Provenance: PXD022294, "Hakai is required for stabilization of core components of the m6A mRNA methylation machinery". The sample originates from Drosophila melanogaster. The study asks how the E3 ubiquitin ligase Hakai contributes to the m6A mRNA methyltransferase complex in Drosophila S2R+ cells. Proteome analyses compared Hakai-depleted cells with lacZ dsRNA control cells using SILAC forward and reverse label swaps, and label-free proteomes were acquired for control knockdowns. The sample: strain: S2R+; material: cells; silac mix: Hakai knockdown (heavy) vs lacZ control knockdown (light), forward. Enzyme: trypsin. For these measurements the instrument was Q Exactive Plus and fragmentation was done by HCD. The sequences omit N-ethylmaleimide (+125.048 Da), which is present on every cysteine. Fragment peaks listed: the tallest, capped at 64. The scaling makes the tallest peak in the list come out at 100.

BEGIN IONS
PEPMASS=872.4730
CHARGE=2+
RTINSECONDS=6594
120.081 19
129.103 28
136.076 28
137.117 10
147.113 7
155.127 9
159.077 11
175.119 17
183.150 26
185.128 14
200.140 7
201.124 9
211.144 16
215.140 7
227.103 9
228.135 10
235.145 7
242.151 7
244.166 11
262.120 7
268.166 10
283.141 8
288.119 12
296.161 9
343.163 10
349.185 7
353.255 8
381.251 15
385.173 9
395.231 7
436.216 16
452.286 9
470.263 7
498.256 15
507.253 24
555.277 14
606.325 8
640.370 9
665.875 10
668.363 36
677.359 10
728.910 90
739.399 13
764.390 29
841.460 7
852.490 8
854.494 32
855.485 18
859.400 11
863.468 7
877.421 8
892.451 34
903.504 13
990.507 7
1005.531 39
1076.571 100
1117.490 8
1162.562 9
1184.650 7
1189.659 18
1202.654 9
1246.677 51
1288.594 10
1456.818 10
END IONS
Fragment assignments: 175.12 (y1+ +R), 349.19 (y3+ +SS), 436.22 (y4+ +S), 507.25 (y5+ +A), 606.33 (y6+ +V), 677.36 (y7+ +A), 764.39 (y8+ +S), 892.45 (y9+ +Q), 1005.53 (y10+ +L), 1076.57 (y11+ +A), 1189.66 (y12+ +I), 1246.68 (y13+ +G), 1456.82 (y15+ +PI), 728.91 (y15++), 159.08 (b2+ +TG), 288.12 (b3+ +E), 385.17 (b4+ +P), 498.26 (b5+ +I), 555.28 (b6+ +G), 668.36 (b7+ +I), 739.40 (b8+ +A), 852.49 (b9+ +L), 470.26 (a5+), 640.37 (a7+), 863.47 (precursor-H2O++), 183.15 (int(PI-CO)), 185.13 (int(IA)), 211.14 (int(PI)), 227.10 (int(EP)), 242.15 (int(LQ)), 268.17 (int(PIG)), 381.25 (int(PIGI)), 452.29 (int(PIGIA))
Peptide: TGEPIGIALQSAVASSSR, probability 90%
Matched intensity: 67%; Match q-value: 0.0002; Precursor neutral mass: 1742.931 Da; Order not fixed by the main ion series: T1-G2